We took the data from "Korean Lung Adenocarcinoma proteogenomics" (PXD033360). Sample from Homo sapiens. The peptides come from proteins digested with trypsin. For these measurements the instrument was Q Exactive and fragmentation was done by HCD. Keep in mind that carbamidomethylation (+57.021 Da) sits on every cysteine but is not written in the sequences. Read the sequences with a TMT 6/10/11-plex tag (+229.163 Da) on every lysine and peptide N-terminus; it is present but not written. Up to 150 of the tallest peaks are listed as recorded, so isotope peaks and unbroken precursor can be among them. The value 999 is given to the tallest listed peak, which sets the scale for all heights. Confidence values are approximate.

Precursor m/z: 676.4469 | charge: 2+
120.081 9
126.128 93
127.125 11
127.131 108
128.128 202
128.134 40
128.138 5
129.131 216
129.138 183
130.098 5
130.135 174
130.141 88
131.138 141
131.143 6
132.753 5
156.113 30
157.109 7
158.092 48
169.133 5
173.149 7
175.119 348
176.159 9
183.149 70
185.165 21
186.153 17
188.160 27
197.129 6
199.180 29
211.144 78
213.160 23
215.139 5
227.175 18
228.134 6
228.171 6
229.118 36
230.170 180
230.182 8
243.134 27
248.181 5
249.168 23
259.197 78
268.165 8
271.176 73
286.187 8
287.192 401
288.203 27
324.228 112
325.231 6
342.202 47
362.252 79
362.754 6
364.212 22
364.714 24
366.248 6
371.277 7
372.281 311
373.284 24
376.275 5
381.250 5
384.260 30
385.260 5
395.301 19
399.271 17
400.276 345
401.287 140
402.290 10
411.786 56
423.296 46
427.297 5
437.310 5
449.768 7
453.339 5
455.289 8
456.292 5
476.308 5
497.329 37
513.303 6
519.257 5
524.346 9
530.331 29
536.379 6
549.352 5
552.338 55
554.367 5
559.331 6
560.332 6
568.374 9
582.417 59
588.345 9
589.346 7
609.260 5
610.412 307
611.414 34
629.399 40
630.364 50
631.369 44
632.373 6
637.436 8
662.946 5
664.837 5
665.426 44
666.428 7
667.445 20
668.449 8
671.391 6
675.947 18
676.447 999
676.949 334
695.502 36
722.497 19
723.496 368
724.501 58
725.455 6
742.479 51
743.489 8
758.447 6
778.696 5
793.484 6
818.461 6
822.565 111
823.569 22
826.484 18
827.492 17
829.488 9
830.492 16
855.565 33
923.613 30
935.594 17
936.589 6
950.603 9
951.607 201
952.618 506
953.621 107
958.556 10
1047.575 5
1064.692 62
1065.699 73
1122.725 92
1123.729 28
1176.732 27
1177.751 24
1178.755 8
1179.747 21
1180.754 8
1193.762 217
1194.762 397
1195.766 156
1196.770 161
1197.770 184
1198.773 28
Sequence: GLPILVELLR
Confidence in the match: high, 99%
Formula: C61[13C]4H115N14[15N]O15
Error: -0.7 ppm
Measured neutral mass: 1350.879 Da
Stretches of unproven order: none
Labelled peaks: [(676.447, "parent++"), (952.618, "y8+"), (287.192, "b1+"), (723.496, "b5+"), (175.119, "y1+"), (400.276, "b2+"), (676.949, "parent++ iso1"), (372.281, "a2+"), (610.412, "b4+"), (129.131, "tag reporter"), (128.128, "tag reporter"), (951.607, "b7+"), (129.138, "tag reporter"), (230.170, "cleaved tag"), (130.135, "tag reporter"), (131.138, "tag reporter"), (401.287, "y3+"), (324.228, "internal-LPI"), (822.565, "b6+"), (127.131, "tag reporter"), (953.621, "y8+ iso1"), (126.128, "tag reporter"), (130.141, "tag reporter"), (259.197, "a1+"), (211.144, "internal-LP"), (271.176, "y2-NH3+"), (1065.699, "y9+"), (183.149, "internal-LP-CO"), (1064.692, "b8+"), (582.417, "a4+"), (724.501, "b5+ iso1"), (552.338, "internal-PILVE"), (742.479, "y6+"), (158.092, "y1-NH3+"), (342.202, "internal-LVE"), (423.296, "internal-PILV"), (665.426, "internal-PILVEL"), (629.399, "y5+"), (128.134, "tag reporter"), (497.329, "b3+"), (229.118, "internal-VE"), (695.502, "a5+"), (611.414, "b4+ iso1"), (855.565, "y7+"), (923.613, "a7+"), (384.260, "y3-NH3+"), (530.331, "y4+"), (199.180, "internal-IL-CO"), (288.203, "y2+"), (243.134, "internal-EL"), (373.284, "a2+ iso1"), (213.160, "internal-LV"), (823.569, "b6+ iso1"), (185.165, "internal-LV-CO"), (667.445, "parent-H2O++"), (227.175, "internal-IL"), (935.594, "y8-NH3+"), (127.125, "tag reporter"), (402.290, "y3+ iso1"), (524.346, "y9-H2O++"), (455.289, "internal-ILVE"), (743.489, "y6+ iso1"), (666.428, "internal-PILVEL iso1"), (157.109, "y1-H2O+"), (725.455, "y6-NH3+"), (513.303, "y4-NH3+"), (936.589, "y8-NH3+ iso1"), (325.231, "internal-LPI iso1"), (131.143, "tag reporter"), (456.292, "internal-ILVE iso1"), (128.138, "tag reporter"), (385.260, "y3-NH3+ iso1"), (215.139, "internal-EL-CO"), (437.310, "internal-LPIL")]